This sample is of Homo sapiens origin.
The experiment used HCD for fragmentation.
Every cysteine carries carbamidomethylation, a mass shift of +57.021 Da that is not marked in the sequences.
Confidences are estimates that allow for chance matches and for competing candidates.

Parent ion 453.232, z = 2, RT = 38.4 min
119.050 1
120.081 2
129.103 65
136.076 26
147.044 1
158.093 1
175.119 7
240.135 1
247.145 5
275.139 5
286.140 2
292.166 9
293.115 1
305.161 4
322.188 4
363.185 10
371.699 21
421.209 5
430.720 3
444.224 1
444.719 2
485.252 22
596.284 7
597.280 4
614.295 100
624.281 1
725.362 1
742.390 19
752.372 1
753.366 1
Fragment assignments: 175.119 y1 +R, 322.188 y2 +F, 485.252 y3 +Y, 614.295 y4 +E, 742.390 y5 +K, 371.699 y5^2, 292.166 b2 +YK, 421.209 b3 +E, 158.093 y1-17, 305.161 y2-17, 596.284 y4-18, 725.362 y5-17, 363.185 y5-17^2, 275.139 b2-17, 444.224 parent-18^2, 444.719 parent-17^2, 293.115 int(EY), 120.081 F immonium, 136.076 Y immonium
Candidates:
#1 YKEYFR | firm
Formula: C44H60N10O11
Matched intensity: 74%
From protein: U3 small nucleolar RNA-associated protein 6 homolog (UTP6, Q9NYH9)
Protein positions: 179-184
Protein's organism: Homo sapiens
Measured neutral mass: 904.449 Da
Order not fixed by the main ion series: none